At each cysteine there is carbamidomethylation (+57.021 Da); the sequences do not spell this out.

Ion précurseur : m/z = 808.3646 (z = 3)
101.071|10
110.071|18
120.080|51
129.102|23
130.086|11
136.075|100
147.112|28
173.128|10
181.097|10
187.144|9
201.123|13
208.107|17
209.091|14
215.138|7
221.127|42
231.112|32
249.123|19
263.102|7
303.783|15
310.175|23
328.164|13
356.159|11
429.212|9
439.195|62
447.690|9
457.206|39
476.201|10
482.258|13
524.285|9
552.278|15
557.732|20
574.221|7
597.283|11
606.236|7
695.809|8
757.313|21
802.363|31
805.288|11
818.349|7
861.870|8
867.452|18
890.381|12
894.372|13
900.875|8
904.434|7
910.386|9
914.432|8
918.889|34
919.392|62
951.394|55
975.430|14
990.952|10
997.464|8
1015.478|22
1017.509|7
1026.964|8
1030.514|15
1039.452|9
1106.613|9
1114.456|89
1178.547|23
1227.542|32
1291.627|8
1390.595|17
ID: QPFTIGGSGSTYIYGHCDATYK, 0.99
Mods: only the fixed ones | Molecular formula: C108H155N27O35S | Calculated mass: 2422.0900 Da | Precursor mass error: -7.4 ppm | Backbone bonds with an ion: 15 of 21 | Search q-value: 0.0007 | From protein: Proteasome subunit beta (LOC116299225, A0A6P8I584) | Observed mass: 2422.072 Da
Assigned peaks:
Imm-Y: 136.075
y9: 1114.456
y17^2 iso1: 919.392
y8: 951.394
Imm-F: 120.080
int(FT-CO): 221.127
b4-NH3: 457.206
y17^2: 918.889
y10: 1227.542
int(FT-H2O): 231.112
precursor-H2O^3: 802.363
y1: 147.112
y2: 310.175
b12-H2O: 1178.547
y1-H2O: 129.102
b11-H2O: 1015.478
y6: 757.313
y9^2: 557.732
int(FT): 249.123
Imm-H: 110.071
y11: 1390.595
b2-H2O: 208.107
b2-NH3: 209.091
y18^2: 975.430
y7: 894.372
y4: 482.258
y16^2: 890.381
y1-NH3: 130.086
b3-NH3: 356.159
y5: 597.283
a1: 101.071
y8^2: 476.201
y7^2: 447.690
int(TI-CO): 187.144
y17-NH3^2: 910.386
y11^2: 695.809
y15^2: 861.870
b13-H2O: 1291.627
b10-H2O: 914.432
y14^2: 818.349
int(TI): 215.138

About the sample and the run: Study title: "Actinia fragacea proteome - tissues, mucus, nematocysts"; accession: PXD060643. Organism: Actinia fragacea. Sample details: extract: SDT buffer protein extract, trypsin digest. The peptides result from digestion with trypsin. These are HCD spectra acquired on Q Exactive HF.